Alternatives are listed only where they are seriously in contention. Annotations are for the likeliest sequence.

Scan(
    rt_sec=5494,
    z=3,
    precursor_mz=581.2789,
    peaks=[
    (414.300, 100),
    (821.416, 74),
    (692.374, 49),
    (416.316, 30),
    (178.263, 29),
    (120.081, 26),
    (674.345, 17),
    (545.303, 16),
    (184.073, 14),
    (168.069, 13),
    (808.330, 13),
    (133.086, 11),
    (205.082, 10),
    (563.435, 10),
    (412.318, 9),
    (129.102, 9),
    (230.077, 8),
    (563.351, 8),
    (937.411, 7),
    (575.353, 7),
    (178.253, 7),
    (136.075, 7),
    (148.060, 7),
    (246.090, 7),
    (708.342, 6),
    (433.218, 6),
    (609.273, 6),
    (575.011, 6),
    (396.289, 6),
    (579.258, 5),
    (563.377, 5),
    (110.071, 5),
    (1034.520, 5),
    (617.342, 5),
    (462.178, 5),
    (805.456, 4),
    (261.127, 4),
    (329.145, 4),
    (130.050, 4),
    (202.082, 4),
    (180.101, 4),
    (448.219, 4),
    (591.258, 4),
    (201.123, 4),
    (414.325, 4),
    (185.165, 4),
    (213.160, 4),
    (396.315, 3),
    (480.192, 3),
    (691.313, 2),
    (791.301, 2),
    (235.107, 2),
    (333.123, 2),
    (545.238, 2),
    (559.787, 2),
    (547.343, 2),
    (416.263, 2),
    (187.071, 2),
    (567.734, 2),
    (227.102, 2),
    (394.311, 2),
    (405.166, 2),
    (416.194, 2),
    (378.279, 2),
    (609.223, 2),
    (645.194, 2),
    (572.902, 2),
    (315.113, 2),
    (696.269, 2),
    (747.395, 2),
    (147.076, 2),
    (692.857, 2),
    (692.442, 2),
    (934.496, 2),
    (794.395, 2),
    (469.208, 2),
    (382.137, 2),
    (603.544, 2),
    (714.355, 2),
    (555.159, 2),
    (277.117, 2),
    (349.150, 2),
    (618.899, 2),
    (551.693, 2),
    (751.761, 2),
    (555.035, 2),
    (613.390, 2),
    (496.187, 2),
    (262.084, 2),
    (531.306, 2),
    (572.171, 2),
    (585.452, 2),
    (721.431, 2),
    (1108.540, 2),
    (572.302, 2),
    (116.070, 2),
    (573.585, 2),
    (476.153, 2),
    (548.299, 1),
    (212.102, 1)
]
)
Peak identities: 148.06 is y1 | 205.08 is y2 | 545.30 is y5 | 674.35 is y6 | 821.42 is y7 | 934.50 is y8 | 246.09 is b2 | 333.12 is b3 | 480.19 is b4 | 579.26 is b5 | 808.33 is b7 | 130.05 is y1-H2O | 187.07 is y2-H2O | 315.11 is b3-H2O | 462.18 is b4-H2O | 791.30 is b7-NH3 | 329.15 is int(VND) | 349.15 is int(NSF) | 433.22 is int(FER) | 448.22 is int(NSFV) | 120.08 is immonium F
Interpretation: MNSFVNDIFERIAGE (high)
Modified residues: none
Formula: C76H116N20O25S
Mass error: +0.4 ppm
Intensity explained: 31%
Observed mass: 1740.815 Da

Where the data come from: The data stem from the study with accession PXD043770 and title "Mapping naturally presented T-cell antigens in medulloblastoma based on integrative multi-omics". The sample was taken from Homo sapiens. The sample: material: brain tumor tissue; clinical group: medulloblastoma; extract: HLA class II immunoprecipitation (Tü39 and L243). Undigested sample; no protease applied. Spectra were recorded on Orbitrap Fusion Lumos using HCD fragmentation.